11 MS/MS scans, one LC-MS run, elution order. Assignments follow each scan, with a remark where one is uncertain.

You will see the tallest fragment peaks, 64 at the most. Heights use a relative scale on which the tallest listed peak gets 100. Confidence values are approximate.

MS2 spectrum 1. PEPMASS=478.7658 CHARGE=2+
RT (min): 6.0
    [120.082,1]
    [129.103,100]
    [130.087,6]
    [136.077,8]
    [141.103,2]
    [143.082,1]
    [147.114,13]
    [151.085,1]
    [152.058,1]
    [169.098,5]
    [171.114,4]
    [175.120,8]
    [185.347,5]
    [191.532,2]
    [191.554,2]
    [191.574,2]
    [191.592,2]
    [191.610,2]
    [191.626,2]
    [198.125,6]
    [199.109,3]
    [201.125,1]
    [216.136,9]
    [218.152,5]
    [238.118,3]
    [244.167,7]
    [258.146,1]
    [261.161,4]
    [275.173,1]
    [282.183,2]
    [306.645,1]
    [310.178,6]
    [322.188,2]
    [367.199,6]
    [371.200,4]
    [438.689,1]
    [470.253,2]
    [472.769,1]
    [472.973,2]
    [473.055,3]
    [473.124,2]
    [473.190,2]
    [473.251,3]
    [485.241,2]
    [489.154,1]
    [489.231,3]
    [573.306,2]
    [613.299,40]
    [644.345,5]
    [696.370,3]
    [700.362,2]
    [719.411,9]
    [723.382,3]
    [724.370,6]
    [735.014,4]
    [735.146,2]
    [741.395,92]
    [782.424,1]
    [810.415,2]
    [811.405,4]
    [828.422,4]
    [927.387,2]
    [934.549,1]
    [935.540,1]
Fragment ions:
147.114 y1 +K
261.161 y2 +N
700.362 y6
828.422 y7 +Q
371.200 b3 +KQN
696.370 b6 +DIP
810.415 b7 +N
129.103 y1-H2O
130.087 y1-NH3
811.405 y7-NH3
782.424 a7
470.253 precursor-NH3^2
Peptide call: KQNDIPNK
Estimated confidence: high
Close rivals: none found
PTMs: none | Elemental formula: C40H69N13O14 | Monoisotopic mass: 955.5087 Da | Mass error: +8.7 ppm | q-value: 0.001 | Measured neutral mass: 955.517 Da

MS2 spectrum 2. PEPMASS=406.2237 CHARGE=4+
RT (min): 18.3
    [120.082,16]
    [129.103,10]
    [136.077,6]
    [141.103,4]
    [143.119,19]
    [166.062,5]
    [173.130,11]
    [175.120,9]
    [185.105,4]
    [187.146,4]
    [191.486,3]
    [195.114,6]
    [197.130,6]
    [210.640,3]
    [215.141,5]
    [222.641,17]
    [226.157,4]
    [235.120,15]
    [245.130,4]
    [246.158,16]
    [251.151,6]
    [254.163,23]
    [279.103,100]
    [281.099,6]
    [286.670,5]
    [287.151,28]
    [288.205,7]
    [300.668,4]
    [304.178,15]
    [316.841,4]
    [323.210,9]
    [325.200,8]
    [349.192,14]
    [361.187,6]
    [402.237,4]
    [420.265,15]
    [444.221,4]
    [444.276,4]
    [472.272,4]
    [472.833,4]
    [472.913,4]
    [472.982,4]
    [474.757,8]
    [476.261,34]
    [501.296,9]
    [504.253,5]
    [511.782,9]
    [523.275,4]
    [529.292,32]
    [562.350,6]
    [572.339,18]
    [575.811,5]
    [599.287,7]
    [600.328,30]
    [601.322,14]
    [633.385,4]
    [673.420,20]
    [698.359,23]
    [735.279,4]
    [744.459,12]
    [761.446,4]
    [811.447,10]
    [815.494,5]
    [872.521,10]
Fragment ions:
529.292 y5
600.328 y6 +A
300.668 y6^2
349.192 y7^2 +P
Peptide call: ELQNRRAGPATSPPK
Estimated confidence: low
Close rivals: none found
Measured neutral mass: 1620.866 Da

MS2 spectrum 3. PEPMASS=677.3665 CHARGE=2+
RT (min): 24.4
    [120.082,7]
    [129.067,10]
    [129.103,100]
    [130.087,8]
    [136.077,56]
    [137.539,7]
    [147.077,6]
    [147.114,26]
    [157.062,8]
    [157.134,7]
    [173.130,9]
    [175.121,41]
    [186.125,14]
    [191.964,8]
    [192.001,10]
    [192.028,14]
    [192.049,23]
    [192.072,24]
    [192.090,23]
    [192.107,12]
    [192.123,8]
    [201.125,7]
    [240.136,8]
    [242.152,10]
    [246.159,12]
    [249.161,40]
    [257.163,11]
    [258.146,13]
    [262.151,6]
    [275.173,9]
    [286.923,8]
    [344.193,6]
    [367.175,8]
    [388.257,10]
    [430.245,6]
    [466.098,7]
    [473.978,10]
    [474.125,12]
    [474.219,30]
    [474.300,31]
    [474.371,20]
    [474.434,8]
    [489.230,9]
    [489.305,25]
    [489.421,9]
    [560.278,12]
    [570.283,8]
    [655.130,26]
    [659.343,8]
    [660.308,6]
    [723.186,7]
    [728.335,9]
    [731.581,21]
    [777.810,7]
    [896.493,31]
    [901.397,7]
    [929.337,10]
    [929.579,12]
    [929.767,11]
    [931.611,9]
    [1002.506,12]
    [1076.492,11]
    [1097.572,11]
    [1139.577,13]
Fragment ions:
147.114 y1 +K
275.173 y2 +Q
388.257 y3 +L
896.493 y7
1097.572 y9 +SN
129.067 b2 +AG
257.163 b3 +K
344.193 b4 +S
129.103 y1-H2O
130.087 y1-NH3
258.146 y2-NH3
240.136 b3-NH3
120.082 imm F
136.077 imm Y
Peptide call: AGKSNPTFYLQK
Estimated confidence: very high
Close rivals: none found
PTMs: none | Elemental formula: C62H96N16O18 | Monoisotopic mass: 1352.7089 Da | Mass error: +7.1 ppm | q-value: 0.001 | Measured neutral mass: 1352.718 Da

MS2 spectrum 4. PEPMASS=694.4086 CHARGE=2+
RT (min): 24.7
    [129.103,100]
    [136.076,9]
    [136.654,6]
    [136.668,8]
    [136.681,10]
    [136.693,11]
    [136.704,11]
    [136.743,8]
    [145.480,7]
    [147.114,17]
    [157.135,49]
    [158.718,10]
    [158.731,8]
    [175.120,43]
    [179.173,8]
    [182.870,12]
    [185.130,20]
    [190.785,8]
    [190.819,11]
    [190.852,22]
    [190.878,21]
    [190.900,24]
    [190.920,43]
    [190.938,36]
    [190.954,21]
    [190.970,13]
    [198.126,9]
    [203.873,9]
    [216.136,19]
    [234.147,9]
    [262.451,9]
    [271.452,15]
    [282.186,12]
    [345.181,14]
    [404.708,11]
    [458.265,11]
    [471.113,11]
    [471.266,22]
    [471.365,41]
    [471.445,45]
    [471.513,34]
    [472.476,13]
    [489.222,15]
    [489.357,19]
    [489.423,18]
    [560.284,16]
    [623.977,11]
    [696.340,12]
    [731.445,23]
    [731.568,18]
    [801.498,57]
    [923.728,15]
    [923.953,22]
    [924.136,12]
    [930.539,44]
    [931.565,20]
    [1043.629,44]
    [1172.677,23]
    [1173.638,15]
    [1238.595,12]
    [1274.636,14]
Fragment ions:
175.120 y1 +R
801.498 y7
930.539 y8 +E
1043.629 y9 +L
1172.677 y10 +E
216.136 b2 +SK
345.181 b3 +E
458.265 b4 +L
198.126 b2-H2O
Peptide call: SKELEGLINTKR
Estimated confidence: high
Close rivals: none found
PTMs: none | Elemental formula: C59H106N18O20 | Monoisotopic mass: 1386.7831 Da | Mass error: +14.1 ppm | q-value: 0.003 | Measured neutral mass: 1386.803 Da

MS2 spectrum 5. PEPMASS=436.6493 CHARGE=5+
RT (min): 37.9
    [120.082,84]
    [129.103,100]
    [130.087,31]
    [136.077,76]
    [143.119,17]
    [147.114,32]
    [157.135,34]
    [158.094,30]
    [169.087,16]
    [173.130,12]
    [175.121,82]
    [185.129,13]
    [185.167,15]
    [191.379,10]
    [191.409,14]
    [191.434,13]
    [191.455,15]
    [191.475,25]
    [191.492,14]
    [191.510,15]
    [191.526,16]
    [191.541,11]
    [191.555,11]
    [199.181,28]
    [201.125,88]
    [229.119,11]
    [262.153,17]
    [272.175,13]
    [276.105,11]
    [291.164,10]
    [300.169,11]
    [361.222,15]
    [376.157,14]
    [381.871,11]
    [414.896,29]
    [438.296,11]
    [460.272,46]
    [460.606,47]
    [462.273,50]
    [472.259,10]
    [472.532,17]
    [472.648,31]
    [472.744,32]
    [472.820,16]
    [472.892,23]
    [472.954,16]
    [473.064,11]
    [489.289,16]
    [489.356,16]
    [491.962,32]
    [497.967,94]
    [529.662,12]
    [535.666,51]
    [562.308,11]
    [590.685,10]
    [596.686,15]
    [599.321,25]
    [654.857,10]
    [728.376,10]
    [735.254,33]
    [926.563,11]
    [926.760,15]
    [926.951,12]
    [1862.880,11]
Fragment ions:
175.121 y1 +R
262.153 y2 +S
361.222 y3 +V
462.273 y4 +T
300.169 y5^2 +H
728.376 y6 +E
460.272 y12^3
497.967 y13^3 +L
535.666 y14^3 +L
229.119 b2 +DI
376.157 b3 +M[+15.9949]
158.094 y1-NH3
291.164 y5-H2O^2
201.125 a2
460.606 y12^3+i
Peptide call: DIM[+15.9949]QALLVRPLGKEHTVSR
Estimated confidence: very high
Close rivals: none found
PTMs: oxidation on M3 | Elemental formula: C94H163N29O28S | Monoisotopic mass: 2178.1943 Da | Mass error: +7.2 ppm | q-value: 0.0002 | Measured neutral mass: 2178.210 Da

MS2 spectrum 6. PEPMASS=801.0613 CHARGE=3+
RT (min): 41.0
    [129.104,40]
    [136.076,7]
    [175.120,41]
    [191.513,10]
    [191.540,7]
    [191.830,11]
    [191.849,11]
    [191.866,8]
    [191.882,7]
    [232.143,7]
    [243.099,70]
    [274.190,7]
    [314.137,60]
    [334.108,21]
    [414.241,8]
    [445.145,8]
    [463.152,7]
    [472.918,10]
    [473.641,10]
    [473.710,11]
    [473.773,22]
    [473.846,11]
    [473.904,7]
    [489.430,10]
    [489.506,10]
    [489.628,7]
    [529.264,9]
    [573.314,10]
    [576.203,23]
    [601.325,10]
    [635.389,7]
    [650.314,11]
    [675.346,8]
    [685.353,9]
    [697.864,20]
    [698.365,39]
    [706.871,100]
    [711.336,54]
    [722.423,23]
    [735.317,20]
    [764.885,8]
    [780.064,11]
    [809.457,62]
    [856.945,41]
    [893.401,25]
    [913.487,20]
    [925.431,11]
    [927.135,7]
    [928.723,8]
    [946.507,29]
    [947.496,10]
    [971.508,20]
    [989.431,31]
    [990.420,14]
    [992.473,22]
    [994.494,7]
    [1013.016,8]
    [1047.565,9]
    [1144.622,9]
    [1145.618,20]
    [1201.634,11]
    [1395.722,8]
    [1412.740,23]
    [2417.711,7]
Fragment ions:
175.120 y1 +R
274.190 y2 +V
635.389 y5 +TLF
722.423 y6 +S
809.457 y7 +S
1047.565 y9 +TH
1144.622 y10 +P
1201.634 y11 +G
601.325 y11^2
1412.740 y13 +PN
706.871 y13^2
856.945 y16^2 +GKD
913.487 y17^2 +L
243.099 b2 +[+42.0106]-AE
314.137 b3 +A
576.203 b5 +M[+15.9949]D
989.431 b9
1395.722 y13-NH3
697.864 y13-H2O^2
698.365 y13-NH3^2
925.431 b9-CH4SO
334.108 internal AM[+15.9949]D
414.241 internal DLGK
463.152 internal EAM[+15.9949]D
Peptide call: [+42.0106]-AEAM[+15.9949]DLGKDPNGPTHSSTLFVR
Estimated confidence: very high
Close rivals: none found
PTMs: acetylation on the N-terminus and oxidation on M4 | Elemental formula: C102H161N29O36S | Monoisotopic mass: 2400.1380 Da | Mass error: +10.0 ppm | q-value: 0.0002 | Measured neutral mass: 2400.162 Da

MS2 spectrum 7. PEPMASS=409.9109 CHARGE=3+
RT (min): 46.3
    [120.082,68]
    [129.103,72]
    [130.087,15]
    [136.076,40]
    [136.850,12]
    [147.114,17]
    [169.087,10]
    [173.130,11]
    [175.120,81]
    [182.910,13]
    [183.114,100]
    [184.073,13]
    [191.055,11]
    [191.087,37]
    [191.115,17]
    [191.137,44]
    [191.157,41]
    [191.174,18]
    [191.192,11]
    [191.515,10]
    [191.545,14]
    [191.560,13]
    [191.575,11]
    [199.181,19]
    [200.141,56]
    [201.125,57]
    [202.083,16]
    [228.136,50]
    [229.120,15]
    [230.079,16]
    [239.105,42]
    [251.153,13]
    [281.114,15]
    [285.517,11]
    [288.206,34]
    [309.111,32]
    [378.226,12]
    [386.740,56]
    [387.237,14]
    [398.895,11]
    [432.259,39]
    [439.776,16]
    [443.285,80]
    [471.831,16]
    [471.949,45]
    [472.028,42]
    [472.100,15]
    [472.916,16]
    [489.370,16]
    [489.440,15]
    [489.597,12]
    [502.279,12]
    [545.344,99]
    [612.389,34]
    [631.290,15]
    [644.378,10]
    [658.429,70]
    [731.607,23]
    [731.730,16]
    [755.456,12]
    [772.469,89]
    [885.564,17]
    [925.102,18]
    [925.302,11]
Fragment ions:
147.114 y1 +K
432.259 y3 +RE
545.344 y4 +I
658.429 y5 +I
772.469 y6 +N
386.740 y6^2
885.564 y7 +L
443.285 y7^2
230.079 b2 +ND
129.103 y1-H2O
130.087 y1-NH3
378.226 y6-NH3^2
202.083 a2
Peptide call: NDLLNIIREK
Estimated confidence: very high
Close rivals: none found
PTMs: none | Elemental formula: C53H94N16O17 | Monoisotopic mass: 1226.6983 Da | Mass error: +10.2 ppm | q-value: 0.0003 | Measured neutral mass: 1226.711 Da

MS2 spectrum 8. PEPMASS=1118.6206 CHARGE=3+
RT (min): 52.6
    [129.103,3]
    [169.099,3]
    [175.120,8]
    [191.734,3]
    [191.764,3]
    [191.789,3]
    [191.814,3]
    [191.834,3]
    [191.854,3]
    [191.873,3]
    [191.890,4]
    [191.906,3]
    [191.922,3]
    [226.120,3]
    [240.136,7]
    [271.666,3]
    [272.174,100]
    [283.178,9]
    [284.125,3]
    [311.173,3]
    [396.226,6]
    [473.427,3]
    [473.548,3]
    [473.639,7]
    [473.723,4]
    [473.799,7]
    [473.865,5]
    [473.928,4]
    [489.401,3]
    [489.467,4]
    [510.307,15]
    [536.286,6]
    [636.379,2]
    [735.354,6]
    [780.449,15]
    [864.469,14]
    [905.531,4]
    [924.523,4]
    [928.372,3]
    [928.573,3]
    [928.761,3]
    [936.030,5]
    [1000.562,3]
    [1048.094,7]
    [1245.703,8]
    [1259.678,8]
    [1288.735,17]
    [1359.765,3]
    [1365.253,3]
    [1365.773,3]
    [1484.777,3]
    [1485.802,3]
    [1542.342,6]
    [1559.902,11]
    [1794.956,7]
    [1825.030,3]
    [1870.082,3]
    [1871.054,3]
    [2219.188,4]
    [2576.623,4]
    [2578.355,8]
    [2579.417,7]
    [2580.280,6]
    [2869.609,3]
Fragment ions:
175.120 y1 +R
272.174 y2 +P
924.523 y8
1365.773 y12
1559.902 y14 +PP
780.449 y14^2
1870.082 y18
1048.094 y21^2 +PGA
1245.703 y26^2
169.099 b2 +AP
240.136 b3 +A
864.469 b10
1259.678 b15
1484.777 b18 +PGA
1794.956 b22
510.307 y9-H2O^2
2219.188 y23-H2O
226.120 internal APG
283.178 internal PGK
284.125 internal PAD
311.173 internal GVPG
396.226 internal PGVAA
636.379 internal PPAKEI
Peptide call: APADPGKAGVPGVAAPGAPAAAPPAKEIPEVLVDPR
Estimated confidence: high
Close rivals: none found
PTMs: none | Elemental formula: C151H245N41O45 | Monoisotopic mass: 3352.8143 Da | Mass error: +7.6 ppm | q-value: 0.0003 | Measured neutral mass: 3352.840 Da

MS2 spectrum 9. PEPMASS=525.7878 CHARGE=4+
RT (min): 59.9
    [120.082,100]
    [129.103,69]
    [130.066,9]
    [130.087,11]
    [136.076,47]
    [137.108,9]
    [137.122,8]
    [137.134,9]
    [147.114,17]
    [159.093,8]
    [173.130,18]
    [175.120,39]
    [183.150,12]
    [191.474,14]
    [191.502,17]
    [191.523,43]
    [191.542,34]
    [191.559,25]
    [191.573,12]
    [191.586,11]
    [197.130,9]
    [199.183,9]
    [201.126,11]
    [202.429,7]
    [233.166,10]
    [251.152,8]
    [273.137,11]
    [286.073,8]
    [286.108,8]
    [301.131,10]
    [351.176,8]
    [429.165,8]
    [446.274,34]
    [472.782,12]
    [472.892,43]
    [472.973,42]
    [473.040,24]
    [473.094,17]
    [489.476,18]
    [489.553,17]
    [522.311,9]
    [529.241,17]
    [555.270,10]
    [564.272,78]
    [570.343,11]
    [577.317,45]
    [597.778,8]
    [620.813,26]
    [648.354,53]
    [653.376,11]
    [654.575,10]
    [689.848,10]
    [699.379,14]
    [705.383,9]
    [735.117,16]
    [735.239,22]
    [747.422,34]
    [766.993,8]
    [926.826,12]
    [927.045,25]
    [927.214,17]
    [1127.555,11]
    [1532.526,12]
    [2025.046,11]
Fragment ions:
175.120 y1 +R
446.274 y4 +ALS
577.317 y5 +M
648.354 y6 +A
747.422 y7 +V
699.379 b6
564.272 b10^2
620.813 b11^2 +L
555.270 b10-H2O^2
429.165 internal PSED
Peptide call: RKVDEAPSEDLLVAMALSR
Estimated confidence: high
Close rivals: none found
PTMs: none | Elemental formula: C89H154N26O30S | Monoisotopic mass: 2099.1045 Da | Mass error: +8.4 ppm | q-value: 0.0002 | Measured neutral mass: 2099.122 Da

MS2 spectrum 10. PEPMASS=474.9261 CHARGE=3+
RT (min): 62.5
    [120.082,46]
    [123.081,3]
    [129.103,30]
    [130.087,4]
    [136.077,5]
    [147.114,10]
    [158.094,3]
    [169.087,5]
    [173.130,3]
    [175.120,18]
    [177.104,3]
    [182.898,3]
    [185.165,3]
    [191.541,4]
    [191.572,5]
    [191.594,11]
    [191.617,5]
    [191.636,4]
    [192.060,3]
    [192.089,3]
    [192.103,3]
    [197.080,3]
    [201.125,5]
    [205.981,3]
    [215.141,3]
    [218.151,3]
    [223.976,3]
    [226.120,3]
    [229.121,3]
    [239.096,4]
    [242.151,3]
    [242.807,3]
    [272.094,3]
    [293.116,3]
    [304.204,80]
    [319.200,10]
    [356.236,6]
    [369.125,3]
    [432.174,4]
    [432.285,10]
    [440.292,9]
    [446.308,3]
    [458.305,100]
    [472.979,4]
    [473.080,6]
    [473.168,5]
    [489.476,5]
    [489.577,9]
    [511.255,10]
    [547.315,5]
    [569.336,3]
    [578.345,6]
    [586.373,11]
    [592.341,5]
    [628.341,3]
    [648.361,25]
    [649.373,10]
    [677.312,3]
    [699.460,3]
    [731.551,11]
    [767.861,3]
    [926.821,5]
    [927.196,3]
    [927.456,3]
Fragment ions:
147.114 y1 +K
218.151 y2 +A
319.200 y3 +T
432.285 y4 +I
547.315 y5 +D
648.361 y6 +T
129.103 y1-H2O
130.087 y1-NH3
201.125 y2-NH3
511.255 b5-H2O
120.082 imm F
Peptide call: ETLQGFVTDITAK
Estimated confidence: very high
Close rivals: none found
PTMs: none | Elemental formula: C63H103N15O22 | Monoisotopic mass: 1421.7402 Da | Mass error: +11.4 ppm | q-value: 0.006 | Measured neutral mass: 1421.756 Da

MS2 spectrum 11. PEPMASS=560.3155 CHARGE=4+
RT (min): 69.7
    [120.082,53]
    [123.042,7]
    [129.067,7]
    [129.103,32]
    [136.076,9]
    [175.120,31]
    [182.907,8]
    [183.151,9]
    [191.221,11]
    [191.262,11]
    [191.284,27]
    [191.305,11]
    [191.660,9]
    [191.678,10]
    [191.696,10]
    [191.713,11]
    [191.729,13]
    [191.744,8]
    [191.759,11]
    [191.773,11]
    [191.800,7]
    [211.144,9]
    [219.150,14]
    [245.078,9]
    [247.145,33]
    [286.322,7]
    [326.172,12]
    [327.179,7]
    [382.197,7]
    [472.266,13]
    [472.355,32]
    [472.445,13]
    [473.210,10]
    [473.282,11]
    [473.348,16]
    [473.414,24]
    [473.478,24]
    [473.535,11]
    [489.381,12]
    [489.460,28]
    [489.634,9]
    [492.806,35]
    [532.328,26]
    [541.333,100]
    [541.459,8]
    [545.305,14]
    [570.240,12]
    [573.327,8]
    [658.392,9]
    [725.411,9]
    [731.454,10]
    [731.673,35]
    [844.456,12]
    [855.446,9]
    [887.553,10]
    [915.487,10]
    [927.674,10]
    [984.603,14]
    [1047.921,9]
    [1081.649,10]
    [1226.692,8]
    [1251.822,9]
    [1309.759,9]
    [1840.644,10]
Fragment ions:
175.120 y1 +R
532.328 y4 +PLF
731.454 y6 +AK
887.553 y8 +GV
984.603 y9 +P
492.806 y9^2
1081.649 y10 +P
541.333 y10^2
1309.759 y12 +EV
247.145 b2 +FV
219.150 a2
326.172 internal PLD
570.240 internal PLDED
120.082 imm F
Peptide call: FVIPLDEDEVPPGVAKPLFR
Estimated confidence: high
Close rivals: none found
PTMs: none | Elemental formula: C106H164N24O29 | Monoisotopic mass: 2237.2096 Da | Mass error: +10.4 ppm | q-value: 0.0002 | Measured neutral mass: 2237.233 Da

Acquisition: Sample from Homo sapiens. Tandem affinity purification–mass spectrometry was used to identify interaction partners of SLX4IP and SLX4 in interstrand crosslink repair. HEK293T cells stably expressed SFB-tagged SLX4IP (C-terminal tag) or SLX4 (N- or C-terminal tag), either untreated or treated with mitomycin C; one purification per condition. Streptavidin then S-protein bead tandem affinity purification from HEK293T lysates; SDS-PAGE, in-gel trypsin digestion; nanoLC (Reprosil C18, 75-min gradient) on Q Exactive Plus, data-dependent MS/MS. The sample: strain: HEK293T; material: cells; treatment: untreated; extract: tandem affinity purification (streptavidin and S-protein beads). Digested with trypsin. Fragmented by HCD.